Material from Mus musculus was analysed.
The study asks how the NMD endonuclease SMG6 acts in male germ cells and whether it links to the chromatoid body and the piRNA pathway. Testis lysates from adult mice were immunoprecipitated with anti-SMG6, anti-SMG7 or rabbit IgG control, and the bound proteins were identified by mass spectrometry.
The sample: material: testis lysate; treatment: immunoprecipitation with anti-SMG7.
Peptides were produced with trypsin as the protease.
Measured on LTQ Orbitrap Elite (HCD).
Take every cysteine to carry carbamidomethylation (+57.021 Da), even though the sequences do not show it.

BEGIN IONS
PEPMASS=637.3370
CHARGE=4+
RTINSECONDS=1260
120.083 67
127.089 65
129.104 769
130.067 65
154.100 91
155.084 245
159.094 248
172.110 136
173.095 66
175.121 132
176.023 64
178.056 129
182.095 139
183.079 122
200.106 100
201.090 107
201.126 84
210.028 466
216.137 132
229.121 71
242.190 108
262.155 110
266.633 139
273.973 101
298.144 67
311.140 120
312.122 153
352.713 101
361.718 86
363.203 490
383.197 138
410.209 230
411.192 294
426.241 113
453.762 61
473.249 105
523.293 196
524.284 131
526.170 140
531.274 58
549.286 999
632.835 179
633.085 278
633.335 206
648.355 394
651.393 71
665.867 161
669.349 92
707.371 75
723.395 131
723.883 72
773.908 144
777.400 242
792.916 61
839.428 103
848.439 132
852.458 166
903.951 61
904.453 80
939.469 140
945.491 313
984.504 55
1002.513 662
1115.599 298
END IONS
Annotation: 175.121 y_1, 262.155 y_2, 363.203 y_3, 549.286 y_4, 648.355 y_5, 777.400 y_6, 848.439 y_7, 945.491 y_8, 473.249 y_8 2+, 1002.513 y_9, 1115.599 y_10, 665.867 y_12 2+, 773.908 y_14 2+, 839.428 y_15 2+, 903.951 y_16 2+, 939.469 y_17 2+, 669.349 y_18 3+, 200.106 b_2, 531.274 y_4-H2O, 266.633 y_4-NH3 2+, 984.504 y_9-H2O, 182.095 b_2-H2O, 183.079 b_2-NH3, 311.140 b_3-H2O, 312.122 b_3-NH3, 410.209 b_4-H2O, 411.192 b_4-NH3, 523.293 b_5-H2O, 524.284 b_5-NH3, 651.393 b_6-H2O, 361.718 b_7-H2O 2+, 852.458 b_8-NH3, 426.241 b_8-H2O 2+, 707.371 b_13-H2O 2+, 792.916 b_15-NH3 2+, 172.110 a_2, 632.835 p-H2O 4+, 633.085 p-NH3 4+, 127.089 internal GP-CO, 155.084 internal GP, 173.095 internal AE-CO, 201.090 internal AE, 201.126 internal EV-CO, 216.137 internal SK, 229.121 internal EV, 242.190 internal LK, 298.144 internal PAE, 159.094 imm(W), 633.335 p-NH3 4+ 13C, 904.453 y_16 2+ 13C
Best candidate: QAEVLKAEMTDSKLGPAEVWTSR (0.90)
Monoisotopic mass: 2545.2846 Da
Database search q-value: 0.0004
Protein's organism: Mus musculus
Order not shown by the fragments: Q1-A2, E3-L5, T10-D11, S12-K13